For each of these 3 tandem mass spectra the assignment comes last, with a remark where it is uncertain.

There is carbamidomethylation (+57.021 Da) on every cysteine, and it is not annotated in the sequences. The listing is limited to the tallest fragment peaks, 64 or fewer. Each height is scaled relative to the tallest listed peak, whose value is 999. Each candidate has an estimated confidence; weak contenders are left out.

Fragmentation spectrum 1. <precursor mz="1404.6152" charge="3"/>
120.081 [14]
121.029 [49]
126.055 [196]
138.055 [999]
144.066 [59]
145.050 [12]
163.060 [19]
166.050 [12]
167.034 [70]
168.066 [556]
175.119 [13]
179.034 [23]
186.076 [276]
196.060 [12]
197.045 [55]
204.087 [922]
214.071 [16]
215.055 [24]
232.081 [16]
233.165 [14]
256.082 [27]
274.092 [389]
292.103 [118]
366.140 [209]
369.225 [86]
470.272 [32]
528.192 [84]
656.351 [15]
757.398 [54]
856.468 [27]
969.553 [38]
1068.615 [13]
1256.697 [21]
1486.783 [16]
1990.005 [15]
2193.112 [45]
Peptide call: no reliable match

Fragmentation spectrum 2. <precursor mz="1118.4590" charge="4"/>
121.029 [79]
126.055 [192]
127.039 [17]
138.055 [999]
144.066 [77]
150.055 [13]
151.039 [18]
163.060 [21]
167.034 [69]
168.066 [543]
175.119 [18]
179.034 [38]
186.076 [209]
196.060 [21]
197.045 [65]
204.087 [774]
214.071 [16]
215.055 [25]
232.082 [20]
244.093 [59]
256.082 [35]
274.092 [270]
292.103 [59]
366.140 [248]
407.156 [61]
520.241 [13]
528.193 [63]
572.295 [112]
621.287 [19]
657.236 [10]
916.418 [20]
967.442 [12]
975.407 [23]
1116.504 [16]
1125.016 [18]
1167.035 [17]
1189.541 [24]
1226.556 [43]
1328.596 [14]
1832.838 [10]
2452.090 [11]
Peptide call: DQYITPENVTIQCDPHYR plus an N-glycan near 2222 Da; its composition is open
Est. probability: 90%
Peaks accounted for:
138.055 → HexNAc fragment oxonium
144.066 → HexNAc fragment oxonium
168.066 → HexNAc-2H2O oxonium
175.119 → y1
186.076 → HexNAc-H2O oxonium
204.087 → HexNAc oxonium
244.093 → b2
274.092 → NeuAc-H2O oxonium
292.103 → NeuAc oxonium
366.140 → HexHexNAc oxonium
407.156 → b3
520.241 → b4
528.193 → Hex2HexNAc oxonium
572.295 → y4
621.287 → b5
657.236 → HexHexNAcNeuAc oxonium
975.407 → y7
1125.016 → Y0 2+
1189.541 → y9
1226.556 → Y1 2+
2452.090 → Y1

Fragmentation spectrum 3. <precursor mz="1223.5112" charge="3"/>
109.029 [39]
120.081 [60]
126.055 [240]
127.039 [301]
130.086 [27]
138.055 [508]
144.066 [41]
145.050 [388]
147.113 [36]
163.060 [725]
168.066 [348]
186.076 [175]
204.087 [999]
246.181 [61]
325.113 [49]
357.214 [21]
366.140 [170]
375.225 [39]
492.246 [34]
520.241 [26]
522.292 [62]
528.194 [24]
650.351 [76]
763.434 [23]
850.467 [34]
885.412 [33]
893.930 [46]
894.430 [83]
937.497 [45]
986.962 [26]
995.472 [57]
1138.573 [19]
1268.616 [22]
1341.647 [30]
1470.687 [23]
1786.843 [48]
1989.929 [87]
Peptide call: FSDGLESNSSIQFEVK plus an N-glycan near 1882 Da; its composition is open
Est. probability: 90%
Peaks accounted for:
120.081 → Imm-F
130.086 → y1-NH3
138.055 → HexNAc fragment oxonium
144.066 → HexNAc fragment oxonium
147.113 → y1
168.066 → HexNAc-2H2O oxonium
186.076 → HexNAc-H2O oxonium
204.087 → HexNAc oxonium
246.181 → y2
357.214 → y3-H2O
366.140 → HexHexNAc oxonium
375.225 → y3
492.246 → a5
520.241 → b5
522.292 → y4
528.194 → Hex2HexNAc oxonium
650.351 → y5
763.434 → y6
850.467 → y7
893.930 → Y0 2+
894.430 → Y0 2+ isotope
937.497 → y8
995.472 → Y1 2+
1138.573 → y10
1786.843 → Y0
1989.929 → Y1

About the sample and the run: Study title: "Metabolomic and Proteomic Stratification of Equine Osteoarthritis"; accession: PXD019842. Taxonomy: Equus caballus. Proteins were subjected to digestion with trypsin. The mass spectrometer used for acquisition was Q Exactive.